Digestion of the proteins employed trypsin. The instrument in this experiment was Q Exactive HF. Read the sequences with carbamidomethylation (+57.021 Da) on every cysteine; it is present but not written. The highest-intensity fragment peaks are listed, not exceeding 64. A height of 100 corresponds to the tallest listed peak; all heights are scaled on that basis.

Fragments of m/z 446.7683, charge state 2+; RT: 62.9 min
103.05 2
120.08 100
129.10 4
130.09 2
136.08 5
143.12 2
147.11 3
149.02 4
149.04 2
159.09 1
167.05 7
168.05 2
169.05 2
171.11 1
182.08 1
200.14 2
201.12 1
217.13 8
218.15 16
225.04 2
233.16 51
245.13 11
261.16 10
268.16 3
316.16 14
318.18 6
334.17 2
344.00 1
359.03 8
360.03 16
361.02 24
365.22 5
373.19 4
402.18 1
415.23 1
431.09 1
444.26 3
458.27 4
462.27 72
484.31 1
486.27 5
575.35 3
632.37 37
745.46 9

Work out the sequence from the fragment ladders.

From precursor m/z 446.7683 and charge 2+, the neutral mass comes to 891.522 Da.

y series, read from the C-terminus, beginning at water plus a proton (19.018):
y1 147.11: +128.09 = K
y2 218.15: +71.04 = A
y3 365.22: +147.07 = F
y4 462.27: +97.05 = P
y5 575.35: +113.08 = L/I
y6 632.37: +57.02 = G
y7 745.46: +113.09 = L/I
MH+ - last y ion: 147.07 = F

Stepping through the b ions from the N-terminus, beginning from a proton (1.007):
b2 261.16: +260.15 = maybe F + L/I; order not shown
b3 318.18: +57.02 = G

The matched sequence, FLGIPFAK, has a theoretical mass of 891.522 Da. Telling L from I takes more than these masses.

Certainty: 99%
What each peak is:
| m/z | ion |
|---|---|
| 120.08 | imm F |
| 462.27 | y4 |
| 233.16 | a2 |
| 632.37 | y6 |
| 218.15 | y2 |
| 316.16 | PFA internal |
| 245.13 | PF internal |
| 261.16 | b2 |
| 745.46 | y7 |
| 217.13 | PF-28 internal |
| 318.18 | b3 |
| 365.22 | y3 |
| 129.10 | y1-18 |
| 444.26 | y4-18 |
| 268.16 | GIP internal |
| 575.35 | y5 |
| 147.11 | y1 |
| 200.14 | y2-18 |
| 143.12 | LG-28 internal |
| 130.09 | y1-17 |
| 171.11 | LG internal |
| 415.23 | GIPF internal |
| 201.12 | y2-17 |